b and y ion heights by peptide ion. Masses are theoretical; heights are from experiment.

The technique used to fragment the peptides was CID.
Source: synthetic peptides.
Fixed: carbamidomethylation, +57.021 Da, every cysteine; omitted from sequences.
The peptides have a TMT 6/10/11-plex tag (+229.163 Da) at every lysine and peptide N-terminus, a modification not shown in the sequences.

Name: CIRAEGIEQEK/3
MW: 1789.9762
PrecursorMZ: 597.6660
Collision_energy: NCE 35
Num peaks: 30
188.642 2 y1²⁺
330.197 24 b3²⁺
365.715 7 b4²⁺
376.276 71 y1
390.201 16 b1
430.237 100 b5²⁺
458.747 36 b6²⁺
503.285 13 b2
505.318 60 y2
515.289 27 b7²⁺
566.806 16 y8²⁺
579.811 93 b8²⁺
633.377 82 y3
643.840 49 b9²⁺
644.857 13 y9²⁺
659.386 2 b3
701.399 22 y10²⁺
708.361 69 b10²⁺
730.423 4 b4
762.419 51 y4
859.466 11 b5
875.504 7 y5
916.487 7 b6
932.525 49 y6
1029.571 7 b7
1061.568 2 y7
1132.605 9 y8
1158.614 11 b8
1286.672 2 b9
1415.715 2 b10

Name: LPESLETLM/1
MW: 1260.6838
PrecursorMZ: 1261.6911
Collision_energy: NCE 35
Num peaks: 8
440.307 1 b2
569.350 15 b3
656.382 12 b4
769.466 27 b5
898.508 63 b6
919.444 36 y8
999.556 72 b7
1112.640 100 b8

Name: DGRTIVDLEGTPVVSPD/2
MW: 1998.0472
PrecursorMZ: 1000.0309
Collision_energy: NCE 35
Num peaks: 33
318.130 3 y3
345.197 28 b1
516.266 2 y5
550.319 2 b8²⁺
558.320 2 b3
613.319 13 y6
643.351 6 b10²⁺
693.875 18 b11²⁺
714.367 4 y7
742.401 11 b12²⁺
771.388 4 y8
772.451 5 b5
791.936 80 b13²⁺
799.425 2 y15²⁺
827.936 15 y16²⁺
841.470 100 b14²⁺
871.520 14 b6
884.986 65 b15²⁺
900.431 7 y9
933.512 39 b16²⁺
986.547 25 b7
1013.515 3 y10
1099.631 8 b8
1128.542 1 y11
1227.610 1 y12
1228.673 17 b9
1285.695 4 b10
1340.694 1 y13
1386.743 22 b11
1582.864 5 b13
1654.865 36 y16
1681.932 8 b14
1768.964 4 b15

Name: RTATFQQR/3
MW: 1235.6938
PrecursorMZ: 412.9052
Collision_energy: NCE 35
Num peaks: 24
175.119 31 y1
193.639 11 b1²⁺
216.122 1 y3²⁺
244.163 11 b2²⁺
279.682 8 b3²⁺
289.656 6 y4²⁺
303.178 25 y2
330.206 17 b4²⁺
340.180 8 y5²⁺
375.698 4 y6²⁺
386.271 37 b1
426.222 2 y7²⁺
431.236 61 y3
467.769 72 b6²⁺
487.319 1 b2
531.798 100 b7²⁺
558.356 2 b3
578.305 37 y4
659.404 3 b4
679.352 15 y5
750.389 10 y6
806.472 3 b5
851.437 2 y7
934.531 6 b6

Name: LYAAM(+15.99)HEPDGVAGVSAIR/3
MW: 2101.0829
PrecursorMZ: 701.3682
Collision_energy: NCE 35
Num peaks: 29
359.240 1 y3
446.272 3 y4
466.747 29 b6²⁺
506.318 2 b2
521.288 8 y11²⁺
531.268 83 b7²⁺
545.341 2 y5
577.355 4 b3
579.794 3 b8²⁺
602.362 9 y6
637.308 13 b9²⁺
648.392 12 b4
654.339 5 y13²⁺
665.819 4 b10²⁺
673.399 16 y7
715.353 5 b11²⁺
750.871 5 b12²⁺
772.468 2 y8
779.382 3 b13²⁺
795.427 26 b5
829.489 19 y9
872.432 1 b15²⁺
880.425 1 y17²⁺
932.486 4 b6
944.516 2 y10
964.493 2 b17²⁺
1041.569 100 y11
1061.529 6 b7
1170.611 4 y12

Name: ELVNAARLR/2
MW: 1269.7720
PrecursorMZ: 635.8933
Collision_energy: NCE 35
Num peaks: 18
288.203 25 y2
359.213 100 b1
444.304 12 y3
456.791 62 y8²⁺
472.297 62 b2
492.295 50 b7²⁺
515.341 25 y4
548.837 62 b8²⁺
571.365 88 b3
586.378 38 y5
685.408 25 b4
700.421 25 y6
756.445 50 b5
799.490 38 y7
827.482 25 b6
912.574 75 y8
983.584 38 b7
1096.668 88 b8

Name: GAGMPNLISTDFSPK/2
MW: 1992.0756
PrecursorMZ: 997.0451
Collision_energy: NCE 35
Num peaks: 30
287.192 4 b1
358.229 8 b2
376.276 10 y1
415.250 33 b3
473.328 100 y2
505.771 1 y7²⁺
546.291 58 b4
560.361 20 y3
562.313 2 y8²⁺
643.344 3 b5
707.429 87 y4
724.403 4 y11²⁺
757.386 17 b6
822.456 12 y5
870.471 41 b7
923.504 12 y6
1010.536 40 y7
1070.587 9 b9
1123.620 23 y8
1171.634 3 b10
1236.704 7 y9
1286.661 72 b11
1350.747 3 y10
1433.730 16 b12
1447.799 62 y11
1520.762 31 b13
1578.840 3 y12
1617.814 3 b14
1635.861 10 y13
1706.898 4 y14